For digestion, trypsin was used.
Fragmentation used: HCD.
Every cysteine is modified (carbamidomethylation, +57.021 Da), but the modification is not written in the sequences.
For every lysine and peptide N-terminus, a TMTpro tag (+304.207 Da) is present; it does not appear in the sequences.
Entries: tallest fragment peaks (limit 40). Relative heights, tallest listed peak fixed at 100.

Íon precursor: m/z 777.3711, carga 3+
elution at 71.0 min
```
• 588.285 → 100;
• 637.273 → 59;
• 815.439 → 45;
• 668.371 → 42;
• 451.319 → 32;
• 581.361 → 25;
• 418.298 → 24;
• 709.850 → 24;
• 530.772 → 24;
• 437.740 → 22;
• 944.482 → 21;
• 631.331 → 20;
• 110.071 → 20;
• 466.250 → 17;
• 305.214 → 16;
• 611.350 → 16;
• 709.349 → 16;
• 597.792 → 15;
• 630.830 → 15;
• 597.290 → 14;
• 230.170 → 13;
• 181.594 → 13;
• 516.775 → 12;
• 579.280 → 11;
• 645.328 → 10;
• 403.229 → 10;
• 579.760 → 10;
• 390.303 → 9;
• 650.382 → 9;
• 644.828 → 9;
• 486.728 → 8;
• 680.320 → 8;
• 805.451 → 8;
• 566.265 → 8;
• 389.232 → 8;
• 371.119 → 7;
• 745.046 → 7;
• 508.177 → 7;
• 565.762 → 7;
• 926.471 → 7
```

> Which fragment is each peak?
mz,ion
588.285,b8-98^2
637.273,b8^2
815.439,y4
668.371,y3
451.319,y1
581.361,b2
418.298,b1
709.850,b10-98^2 13C
530.772,b7-98^2
437.740,b5-98^2
944.482,y5
110.071,Imm-H
466.250,b6-98^2
305.214,whole tag
611.350,y2
709.349,b10-98^2
645.328,b9-98^2 13C
403.229,b4^2
579.760,b7^2
390.303,a1
650.382,b3-18
644.828,b9-98^2
486.728,b5^2
805.451,b4
926.471,y5-18

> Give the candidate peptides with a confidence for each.
- IYSHS(ph)GEDIEFGCK	confident

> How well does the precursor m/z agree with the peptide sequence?
Calculated m/z: 777.3722; error: -1.4 ppm.

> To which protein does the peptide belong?
Complement factor H (Cfh, P06909), residues 1194 to 1207.

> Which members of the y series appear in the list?
y1, y2, y3, y4 and y5.

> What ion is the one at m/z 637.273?
That peak, m/z 637.273, is b8^2: the first 8 residues (IYSHSGED), charge 2+.